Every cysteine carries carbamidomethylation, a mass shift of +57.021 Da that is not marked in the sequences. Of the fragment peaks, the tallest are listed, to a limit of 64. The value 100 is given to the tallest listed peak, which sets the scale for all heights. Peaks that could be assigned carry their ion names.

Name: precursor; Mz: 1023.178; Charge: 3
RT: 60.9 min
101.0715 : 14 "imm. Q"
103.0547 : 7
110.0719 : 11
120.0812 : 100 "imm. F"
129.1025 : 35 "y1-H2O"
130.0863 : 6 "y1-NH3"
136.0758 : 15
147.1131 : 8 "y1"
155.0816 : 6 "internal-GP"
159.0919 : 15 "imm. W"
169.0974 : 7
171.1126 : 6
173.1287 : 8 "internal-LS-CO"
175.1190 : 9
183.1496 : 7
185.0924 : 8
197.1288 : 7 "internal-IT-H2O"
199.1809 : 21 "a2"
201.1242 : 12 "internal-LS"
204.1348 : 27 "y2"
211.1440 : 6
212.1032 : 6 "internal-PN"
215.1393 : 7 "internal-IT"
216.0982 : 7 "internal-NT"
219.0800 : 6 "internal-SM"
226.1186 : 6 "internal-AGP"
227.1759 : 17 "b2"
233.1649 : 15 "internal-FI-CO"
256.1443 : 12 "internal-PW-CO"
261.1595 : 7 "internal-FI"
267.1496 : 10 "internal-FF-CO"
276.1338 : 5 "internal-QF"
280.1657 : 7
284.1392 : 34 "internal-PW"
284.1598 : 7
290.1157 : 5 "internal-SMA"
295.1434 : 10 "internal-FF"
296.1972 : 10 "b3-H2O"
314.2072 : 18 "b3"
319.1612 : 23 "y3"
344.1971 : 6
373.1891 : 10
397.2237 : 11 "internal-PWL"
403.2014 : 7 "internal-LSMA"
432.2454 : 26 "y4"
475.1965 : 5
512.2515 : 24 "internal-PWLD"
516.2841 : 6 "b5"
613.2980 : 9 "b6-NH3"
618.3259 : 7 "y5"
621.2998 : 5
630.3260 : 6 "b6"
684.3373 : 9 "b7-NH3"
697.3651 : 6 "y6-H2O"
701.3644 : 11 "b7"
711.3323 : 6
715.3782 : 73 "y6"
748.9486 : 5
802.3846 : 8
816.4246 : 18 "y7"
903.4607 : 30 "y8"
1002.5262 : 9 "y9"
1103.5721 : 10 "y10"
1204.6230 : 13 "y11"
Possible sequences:
#1 LLSMANAGPNTNGSQFFITTVSTPWLDGK (confidence 99%)
Intensity explained: 84% | Bonds covered: 16 of 28 | Peptide ends: one end was not made by the enzyme

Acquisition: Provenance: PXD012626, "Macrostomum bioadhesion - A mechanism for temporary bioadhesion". Source species: Macrostomum lignano. Conditions of this sample: strain: DV1. Enzymatic digestion was performed using trypsin. Acquisition details: instrument Q Exactive, fragmentation HCD.